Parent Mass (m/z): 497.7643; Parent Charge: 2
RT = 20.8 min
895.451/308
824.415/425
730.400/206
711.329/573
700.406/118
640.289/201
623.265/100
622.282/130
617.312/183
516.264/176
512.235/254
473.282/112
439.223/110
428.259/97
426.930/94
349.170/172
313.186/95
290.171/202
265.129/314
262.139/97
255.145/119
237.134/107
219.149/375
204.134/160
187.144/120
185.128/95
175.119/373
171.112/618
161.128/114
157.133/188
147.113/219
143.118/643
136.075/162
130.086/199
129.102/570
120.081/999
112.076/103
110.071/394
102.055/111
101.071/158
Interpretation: VALAQYSDK (0.99)
PTMs: none
Chemical formula: C44H71N11O15
Bonds covered: 8 of 8
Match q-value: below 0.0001
From protein: Collagen alpha-6(VI) chain (COL6A6, A6NMZ7)
Position in protein: 66-74
Organism: Homo sapiens
Measured neutral mass: 993.514 Da
Order not fixed by the main ion series: none
Marked peaks:
143.118	a2
171.112	b2
711.329	y6
129.102	y1-H2O
824.415	y7
895.451	y8
512.235	y4
147.113	y1
640.289	y5
130.086	y1-NH3
157.133	int. AL-CO
349.170	y3
136.075	imm(Y)
101.071	imm(Q)
622.282	y5-H2O
439.223	y8-H2O++
623.265	y5-NH3
262.139	y2
313.186	int. LAQ
185.128	int. AL

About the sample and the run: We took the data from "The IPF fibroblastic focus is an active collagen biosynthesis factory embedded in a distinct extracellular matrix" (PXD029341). Source organism: Homo sapiens. Recorded for this sample: material: lung tissue, laser capture microdissected; clinical group: non-fibrotic control. Protease used: trypsin. The spectra come from Q Exactive HF, and fragmentation was by HCD.